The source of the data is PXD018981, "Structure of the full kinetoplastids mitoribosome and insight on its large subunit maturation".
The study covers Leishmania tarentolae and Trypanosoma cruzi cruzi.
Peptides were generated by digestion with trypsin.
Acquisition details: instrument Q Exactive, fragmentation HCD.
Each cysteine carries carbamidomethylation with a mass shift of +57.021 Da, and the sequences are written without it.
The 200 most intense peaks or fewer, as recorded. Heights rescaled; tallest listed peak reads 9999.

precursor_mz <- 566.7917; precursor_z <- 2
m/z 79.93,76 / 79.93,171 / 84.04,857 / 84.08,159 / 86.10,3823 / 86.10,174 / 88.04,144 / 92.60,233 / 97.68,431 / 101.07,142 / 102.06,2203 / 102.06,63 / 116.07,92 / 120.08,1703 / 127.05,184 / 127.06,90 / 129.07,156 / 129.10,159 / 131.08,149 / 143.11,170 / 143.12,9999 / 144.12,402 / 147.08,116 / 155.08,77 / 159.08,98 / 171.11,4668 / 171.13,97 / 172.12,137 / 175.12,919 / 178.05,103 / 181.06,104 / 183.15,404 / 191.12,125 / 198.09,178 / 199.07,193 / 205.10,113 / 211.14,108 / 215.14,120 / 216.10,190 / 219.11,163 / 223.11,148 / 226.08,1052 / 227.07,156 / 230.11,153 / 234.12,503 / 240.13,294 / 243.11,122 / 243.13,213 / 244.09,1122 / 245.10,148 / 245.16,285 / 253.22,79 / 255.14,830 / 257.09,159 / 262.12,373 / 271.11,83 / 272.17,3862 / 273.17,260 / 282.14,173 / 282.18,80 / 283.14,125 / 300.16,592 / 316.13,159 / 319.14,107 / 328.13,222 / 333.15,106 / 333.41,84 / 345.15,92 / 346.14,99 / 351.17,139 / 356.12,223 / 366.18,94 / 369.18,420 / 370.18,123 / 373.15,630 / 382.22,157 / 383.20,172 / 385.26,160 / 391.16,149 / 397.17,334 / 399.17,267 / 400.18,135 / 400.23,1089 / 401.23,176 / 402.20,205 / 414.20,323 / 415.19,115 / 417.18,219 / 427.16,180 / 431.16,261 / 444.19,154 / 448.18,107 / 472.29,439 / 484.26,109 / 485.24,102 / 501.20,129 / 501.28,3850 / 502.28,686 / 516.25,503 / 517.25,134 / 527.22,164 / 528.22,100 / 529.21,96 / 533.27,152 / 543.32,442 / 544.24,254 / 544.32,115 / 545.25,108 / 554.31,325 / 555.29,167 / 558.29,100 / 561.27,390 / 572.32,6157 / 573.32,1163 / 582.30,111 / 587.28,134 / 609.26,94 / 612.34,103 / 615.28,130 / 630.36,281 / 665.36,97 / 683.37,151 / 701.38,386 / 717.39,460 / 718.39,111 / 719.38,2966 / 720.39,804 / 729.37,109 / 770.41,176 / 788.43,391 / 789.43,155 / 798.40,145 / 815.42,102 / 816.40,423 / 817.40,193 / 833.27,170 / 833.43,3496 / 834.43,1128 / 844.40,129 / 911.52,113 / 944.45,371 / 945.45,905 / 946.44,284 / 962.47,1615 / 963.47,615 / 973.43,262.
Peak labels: 175.12 y1 +R | 272.17 y2 +P | 400.23 y3 +Q | 501.28 y4 +T | 572.32 y5 +A | 719.38 y6 +F | 833.43 y7 +N | 962.47 y8 +E | 171.11 b2 +GL | 300.16 b3 +E | 414.20 b4 +N | 561.27 b5 +F | 255.14 y2-NH3 | 382.22 y3-H2O | 383.20 y3-NH3 | 554.31 y5-H2O | 701.38 y6-H2O | 815.42 y7-H2O | 816.40 y7-NH3 | 944.45 y8-H2O | 945.45 y8-NH3 | 282.14 b3-H2O | 397.17 b4-NH3 | 544.24 b5-NH3 | 615.28 b6-NH3 | 143.12 a2 | 533.27 a5 | 191.12 internal-FA-CO | 215.14 internal-LE-CO | 216.10 internal-EN-CO | 219.11 internal-FA | 226.08 internal-EN-H2O | 230.11 internal-TQ | 234.12 internal-NF-CO | 243.13 internal-LE | 244.09 internal-EN | 262.12 internal-NF | 373.15 internal-ENF-H2O | 391.16 internal-ENF | 84.04 Imm-E-H2O | 86.10 Imm-L/I | 101.07 Imm-Q | 102.06 Imm-E | 120.08 Imm-F | 144.12 a2 iso1 | 172.12 b2 iso1 | 245.10 internal-EN iso1 | 273.17 y2 iso1 | 401.23 y3 iso1 | 502.28 y4 iso1 | 545.25 b5-NH3 iso1 | 573.32 y5 iso1 | 720.39 y6 iso1 | 817.40 y7-NH3 iso1 | 834.43 y7 iso1 | 963.47 y8 iso1
First choice: GLENFATQPR
Assignment confidence: near certain
Molecular formula: C49H77N15O16
Monoisotopic mass: 1131.5673 Da
Error: +1.4 ppm
Explained intensity: 81%
Bond coverage: 8 of 9
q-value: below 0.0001
Protein's organism: Leishmania tarentolae
Order not fixed by the main ion series: G1-L2
Further peaks fit a co-eluting peptide: EKLTGTAPIASSASPLR, charge 3, m/z 566.98; its peaks: 385.26 y3 | 472.29 y4 | 543.32 y5 | 630.36 y6 | 717.39 y7 | 788.43 y8 | 911.52 b9